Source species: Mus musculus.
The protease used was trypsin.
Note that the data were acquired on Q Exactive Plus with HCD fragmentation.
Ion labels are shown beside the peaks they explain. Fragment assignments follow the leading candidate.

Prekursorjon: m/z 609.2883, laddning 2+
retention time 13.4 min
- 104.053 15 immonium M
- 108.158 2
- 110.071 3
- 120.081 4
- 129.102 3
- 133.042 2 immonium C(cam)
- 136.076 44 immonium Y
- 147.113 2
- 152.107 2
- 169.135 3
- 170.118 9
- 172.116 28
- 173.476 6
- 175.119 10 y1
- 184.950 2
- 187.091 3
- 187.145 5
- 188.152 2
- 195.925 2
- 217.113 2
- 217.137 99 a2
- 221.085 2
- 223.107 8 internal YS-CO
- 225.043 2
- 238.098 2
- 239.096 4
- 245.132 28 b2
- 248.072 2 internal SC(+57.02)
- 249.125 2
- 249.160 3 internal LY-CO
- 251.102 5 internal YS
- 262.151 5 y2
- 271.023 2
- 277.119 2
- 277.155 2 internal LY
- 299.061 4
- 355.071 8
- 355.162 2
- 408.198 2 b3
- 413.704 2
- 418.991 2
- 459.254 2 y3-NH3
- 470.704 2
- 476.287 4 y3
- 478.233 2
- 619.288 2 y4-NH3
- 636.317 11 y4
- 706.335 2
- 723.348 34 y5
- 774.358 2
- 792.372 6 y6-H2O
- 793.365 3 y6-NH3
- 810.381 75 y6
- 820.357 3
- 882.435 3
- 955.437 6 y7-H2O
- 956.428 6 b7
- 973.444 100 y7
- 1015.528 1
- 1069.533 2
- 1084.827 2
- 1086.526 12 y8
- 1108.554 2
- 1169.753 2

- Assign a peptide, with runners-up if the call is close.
  MLYSSC(+57.02)K(+86.04)SR (0.90)

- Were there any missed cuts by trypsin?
  Count: 0.